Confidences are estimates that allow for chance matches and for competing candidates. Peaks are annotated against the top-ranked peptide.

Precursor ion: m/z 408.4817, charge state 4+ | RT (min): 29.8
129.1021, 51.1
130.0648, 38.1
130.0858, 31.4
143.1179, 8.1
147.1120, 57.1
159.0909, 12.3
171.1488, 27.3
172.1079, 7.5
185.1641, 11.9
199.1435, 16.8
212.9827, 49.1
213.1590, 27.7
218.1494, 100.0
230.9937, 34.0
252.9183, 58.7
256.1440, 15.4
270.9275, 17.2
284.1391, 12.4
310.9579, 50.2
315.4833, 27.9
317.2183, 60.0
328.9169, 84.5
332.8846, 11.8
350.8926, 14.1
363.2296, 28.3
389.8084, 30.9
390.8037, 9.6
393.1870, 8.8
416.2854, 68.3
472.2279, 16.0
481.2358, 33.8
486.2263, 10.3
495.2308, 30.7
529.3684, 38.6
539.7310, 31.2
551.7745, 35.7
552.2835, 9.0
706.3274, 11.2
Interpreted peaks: 147.1120 (y1 +K), 218.1494 (y2 +A), 317.2183 (y3 +V), 416.2854 (y4 +V), 529.3684 (y5 +I), 706.3274 (b6), 495.2308 (b8^2+ +PW), 551.7745 (b9^2+ +I), 129.1021 (y1-H2O), 130.0858 (y1-NH3), 393.1870 (b7-H2O^2+), 486.2263 (b8-H2O^2+), 159.0909 (immonium W)
Proposed peptide: KDHSHTPWIIVVAK (confidence 0.99)
PTMs: none | Precursor mass error: -0.9 ppm | Bond coverage: 7 of 13

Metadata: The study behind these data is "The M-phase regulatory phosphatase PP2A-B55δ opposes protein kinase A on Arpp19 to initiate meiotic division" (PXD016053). In terms of species, the sample is from Xenopus laevis. Digestion of the proteins employed trypsin. Instrument of acquisition: Q Exactive Plus.